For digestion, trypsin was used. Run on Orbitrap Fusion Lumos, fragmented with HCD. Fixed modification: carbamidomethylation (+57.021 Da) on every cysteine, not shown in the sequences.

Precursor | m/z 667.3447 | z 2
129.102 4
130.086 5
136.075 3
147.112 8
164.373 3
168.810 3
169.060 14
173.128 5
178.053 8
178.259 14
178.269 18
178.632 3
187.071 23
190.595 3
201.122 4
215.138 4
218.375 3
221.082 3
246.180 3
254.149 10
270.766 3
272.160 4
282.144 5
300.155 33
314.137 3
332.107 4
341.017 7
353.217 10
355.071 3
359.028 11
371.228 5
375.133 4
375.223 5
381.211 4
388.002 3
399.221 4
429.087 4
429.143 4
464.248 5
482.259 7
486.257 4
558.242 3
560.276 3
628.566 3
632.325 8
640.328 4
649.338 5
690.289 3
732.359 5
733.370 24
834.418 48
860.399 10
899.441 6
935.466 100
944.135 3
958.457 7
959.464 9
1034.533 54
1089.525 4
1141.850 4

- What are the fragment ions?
  147.112 -> y1 | 246.180 -> y2 | 375.223 -> y3 | 632.325 -> y5 | 733.370 -> y6 | 834.418 -> y7 | 935.466 -> y8 | 1034.533 -> y9 | 187.071 -> b2 | 300.155 -> b3 | 399.221 -> b4 | 959.464 -> b9 | 129.102 -> y1-H2O | 130.086 -> y1-NH3 | 486.257 -> y4-NH3 | 169.060 -> b2-H2O | 282.144 -> b3-H2O | 381.211 -> b4-H2O | 482.259 -> b5-H2O | 272.160 -> a3 | 371.228 -> a4 | 173.128 -> int. VT-CO | 201.122 -> int. VT

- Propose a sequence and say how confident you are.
  EGIVTTTEQEVK
Certainty: 99%

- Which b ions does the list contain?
  b2, b3, b4 and b9.

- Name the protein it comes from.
  Heat shock protein 75 kDa, mitochondrial (TRAP1, A0A096NLD3, Papio anubis), residues 450 to 461.

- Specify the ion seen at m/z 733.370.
  The m/z 733.370 peak is y6, meaning the last 6 residues (TEQEVK), charge 1+.